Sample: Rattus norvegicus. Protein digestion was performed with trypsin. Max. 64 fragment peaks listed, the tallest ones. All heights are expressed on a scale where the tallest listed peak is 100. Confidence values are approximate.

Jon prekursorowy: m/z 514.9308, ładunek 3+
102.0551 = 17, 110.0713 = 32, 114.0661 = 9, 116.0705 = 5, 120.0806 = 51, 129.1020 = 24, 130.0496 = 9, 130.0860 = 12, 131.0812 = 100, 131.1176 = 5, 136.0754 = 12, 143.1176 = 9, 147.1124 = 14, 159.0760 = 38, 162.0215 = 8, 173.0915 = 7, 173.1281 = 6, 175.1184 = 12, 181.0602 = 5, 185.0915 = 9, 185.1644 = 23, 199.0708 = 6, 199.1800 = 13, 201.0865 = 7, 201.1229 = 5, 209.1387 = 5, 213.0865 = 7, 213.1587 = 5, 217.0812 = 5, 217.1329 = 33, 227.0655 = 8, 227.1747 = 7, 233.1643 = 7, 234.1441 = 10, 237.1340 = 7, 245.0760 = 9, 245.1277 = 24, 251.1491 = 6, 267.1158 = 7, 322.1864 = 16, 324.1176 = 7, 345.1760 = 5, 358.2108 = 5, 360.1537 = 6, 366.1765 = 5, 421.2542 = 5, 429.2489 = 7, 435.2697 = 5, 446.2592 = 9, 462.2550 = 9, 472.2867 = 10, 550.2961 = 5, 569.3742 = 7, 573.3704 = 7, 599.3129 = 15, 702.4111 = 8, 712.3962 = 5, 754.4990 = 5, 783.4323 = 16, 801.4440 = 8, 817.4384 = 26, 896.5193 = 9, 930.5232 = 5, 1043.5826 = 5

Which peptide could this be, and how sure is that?
SAEDPFIAIHVESK
Confidence: firm

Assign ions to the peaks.
y1 +K at 147.11; y2 +S at 234.14; y4 +VE at 462.26; y5 +H at 599.31; y6 +I at 712.40; y7 +A at 783.43; y8 +I at 896.52; y9 +F at 1043.58; b2 +SA at 159.08; y1-H2O at 129.10; y1-NH3 at 130.09; y3-H2O at 345.18; y3-H2O 2+ at 173.09; a2 at 131.08; int DP-CO at 185.09; int ES-H2O at 199.07; int AE at 201.09; int HV-CO at 209.14; int DP at 213.09; int ES at 217.08; int PF-CO at 217.13; int ED-H2O at 227.07; int HV at 237.13; int ED at 245.08; int PF at 245.13; int IH at 251.15; int AIH at 322.19; int PFI at 358.21; int DPF at 360.15; int HVE at 366.18; int AIHV at 421.25; int PFIA at 429.25; int IAIH at 435.27; imm E at 102.06; imm H at 110.07; imm F at 120.08

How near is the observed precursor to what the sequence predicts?
A theoretical m/z of 514.9315 puts the error at -1.3 ppm.

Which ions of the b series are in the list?
b2.

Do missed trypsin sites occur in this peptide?
Zero missed sites.

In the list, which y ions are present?
y1, y2, y4, y5, y6, y7, y8 and y9.